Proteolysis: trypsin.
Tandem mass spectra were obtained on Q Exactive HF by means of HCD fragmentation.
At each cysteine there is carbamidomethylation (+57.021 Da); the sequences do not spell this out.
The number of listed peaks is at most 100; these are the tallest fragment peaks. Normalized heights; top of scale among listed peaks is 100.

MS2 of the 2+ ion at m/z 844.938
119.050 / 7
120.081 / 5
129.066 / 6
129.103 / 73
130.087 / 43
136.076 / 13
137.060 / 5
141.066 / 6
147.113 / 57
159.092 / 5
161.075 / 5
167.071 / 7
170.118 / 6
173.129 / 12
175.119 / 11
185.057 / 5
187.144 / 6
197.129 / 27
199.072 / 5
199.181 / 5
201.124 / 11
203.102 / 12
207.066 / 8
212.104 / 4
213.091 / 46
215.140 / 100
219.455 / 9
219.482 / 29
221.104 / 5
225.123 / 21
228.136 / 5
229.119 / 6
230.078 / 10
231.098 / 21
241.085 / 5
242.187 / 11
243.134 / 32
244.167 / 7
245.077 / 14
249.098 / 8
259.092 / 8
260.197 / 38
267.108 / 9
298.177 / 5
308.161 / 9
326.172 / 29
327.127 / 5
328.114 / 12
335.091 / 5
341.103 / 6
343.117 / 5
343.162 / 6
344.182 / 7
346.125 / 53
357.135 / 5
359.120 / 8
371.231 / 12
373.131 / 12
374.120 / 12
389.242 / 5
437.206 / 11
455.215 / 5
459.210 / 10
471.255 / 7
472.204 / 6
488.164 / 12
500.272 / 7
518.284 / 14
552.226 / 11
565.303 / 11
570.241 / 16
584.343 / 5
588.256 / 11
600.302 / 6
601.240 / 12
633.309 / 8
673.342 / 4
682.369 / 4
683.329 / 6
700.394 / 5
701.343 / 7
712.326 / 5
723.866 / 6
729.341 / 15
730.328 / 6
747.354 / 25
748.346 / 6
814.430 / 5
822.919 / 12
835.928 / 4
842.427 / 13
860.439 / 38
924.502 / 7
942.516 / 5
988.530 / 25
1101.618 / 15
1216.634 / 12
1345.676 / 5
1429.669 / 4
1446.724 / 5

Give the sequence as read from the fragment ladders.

The neutral mass of the precursor (m/z 844.938, 2+) is 1687.861 Da.

y series read C-terminus first; origin at water plus a proton (19.018):
y1 147.113: +128.095 = K
y2 260.197: +113.084 = L/I
y3 389.242: +129.045 = E
y4 518.284: +129.042 = E
y5 633.309: +115.025 = D
y6 747.354: +114.045 = N
y7 860.439: +113.085 = L/I
y8 988.530: +128.091 = K
y9 1101.618: +113.088 = L/I
y10 1216.634: +115.016 = D
y11 1345.676: +129.042 = E
y12 1446.724: +101.048 = T
Remaining mass between the last y ion and MH+: 242.14 = possibly E + L/I, or K + N (order not shown)

Here is the b series, read from the N-terminus and starting from a proton (1.007):
b2 243.134: +242.127 = possibly E + L/I, or K + N (order not shown)
b3 344.182: +101.048 = T
b5 588.256: +244.074 = possibly D + E, or M(+15.99) + P (order not shown)
b6 701.343: +113.087 = L/I
b8 942.516: +241.173 = possibly K + L/I (order not shown)
b? 1429.669: +487.153 = residues not identified by this step
Delta (MH+ - H2O - last b): 241.19 = possibly K + L/I (order not shown)

The steps fix [242.127 Da]TEDLKLNDEELK, where a mass stands for residues that they leave open. Leu and Ile weigh the same, so both are written L.

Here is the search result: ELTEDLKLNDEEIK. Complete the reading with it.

The gap of 242.127 is EL, calculated 242.127.
The whole peptide comes to 1687.852 Da, against 1687.861 measured.

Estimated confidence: confident, 99%
Assignments:
129.103 y1-18
130.087 y1-17
147.113 y1
201.124 int(DL-28)
203.102 int(TE-28)
215.140 a2
225.123 b2-18
228.136 int(LN)
229.119 int(DL)
230.078 int(ND)
231.098 int(TE)
241.085 int(EE-18)
242.187 y2-18
243.134 b2
245.077 int(ED)
259.092 int(EE)
260.197 y2
326.172 b3-18
328.114 int(TED-18)
343.162 int(LND)
344.182 b3
346.125 int(TED)
359.120 int(NDE)
371.231 y3-18
374.120 int(DEE)
389.242 y3
455.215 b4-18
459.210 int(LTED)
471.255 int(KLND)
472.204 int(LNDE)
488.164 int(NDEE)
500.272 y4-18
518.284 y4
570.241 b5-18
588.256 b5
633.309 y5
673.342 y11^2
683.329 b6-18
701.343 b6
723.866 y12^2
729.341 y6-18
730.328 y6-17
747.354 y6
835.928 precursor-18^2
842.427 y7-18
860.439 y7
924.502 b8-18
942.516 b8
988.530 y8
1101.618 y9
1216.634 y10
1345.676 y11
1429.669 b12
1446.724 y12